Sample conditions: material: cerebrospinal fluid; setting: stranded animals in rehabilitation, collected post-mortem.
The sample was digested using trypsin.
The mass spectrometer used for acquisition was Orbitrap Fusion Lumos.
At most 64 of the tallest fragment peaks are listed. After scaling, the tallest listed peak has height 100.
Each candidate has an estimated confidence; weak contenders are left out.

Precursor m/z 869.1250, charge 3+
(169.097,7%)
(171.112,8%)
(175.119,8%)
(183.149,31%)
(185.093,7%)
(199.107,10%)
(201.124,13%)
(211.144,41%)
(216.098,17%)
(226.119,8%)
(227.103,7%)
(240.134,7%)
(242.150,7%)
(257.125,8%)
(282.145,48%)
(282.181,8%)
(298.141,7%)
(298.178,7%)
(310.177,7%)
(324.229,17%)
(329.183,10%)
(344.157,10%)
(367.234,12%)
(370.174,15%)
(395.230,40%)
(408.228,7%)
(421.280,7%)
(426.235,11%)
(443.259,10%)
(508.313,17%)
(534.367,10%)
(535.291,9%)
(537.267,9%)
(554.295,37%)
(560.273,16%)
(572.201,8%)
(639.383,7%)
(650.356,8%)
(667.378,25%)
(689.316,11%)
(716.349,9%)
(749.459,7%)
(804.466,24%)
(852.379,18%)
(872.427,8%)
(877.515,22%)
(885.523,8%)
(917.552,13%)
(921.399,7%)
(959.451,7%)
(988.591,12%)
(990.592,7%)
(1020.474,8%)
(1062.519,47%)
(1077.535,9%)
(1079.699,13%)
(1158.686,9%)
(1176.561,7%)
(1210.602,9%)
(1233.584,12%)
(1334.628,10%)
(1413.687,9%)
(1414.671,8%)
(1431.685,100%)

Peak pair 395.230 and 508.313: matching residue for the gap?
Here the gap is 113.083, a match for leucine or isoleucine (L/I) with its residue mass of 113.084.

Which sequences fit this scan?
(+42.01)-AAPLLPLSQQIPTGNPLYESYYK
Confidence: confident, 99%

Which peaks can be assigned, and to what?
mz,ion
185.093,b2
282.145,b3
282.181,int. APL
298.178,int. PLS
310.177,y2
324.229,int. PLL
329.183,int. LSQ
344.157,int. SQQ
367.234,a4
370.174,int. PTGN
395.230,b4
421.280,int. PLLP
426.235,int. PLSQ
508.313,b5
534.367,int. PLLPL
554.295,int. PLSQQ
560.273,y4
667.378,int. PLSQQI
689.316,y5
716.349,y12 2+
852.379,y6
1062.519,y8
1176.561,y9
1233.584,y10
1334.628,y11
1431.685,y12

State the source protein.
Epidermal growth factor receptor substrate 15-like 1 (EPS15L1, A0A6J2CCB9), residues 2 to 24.

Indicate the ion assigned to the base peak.
The peak at m/z 1431.685 is assigned to y12, which represents the last 12 residues (PTGNPLYESYYK), charge 1+.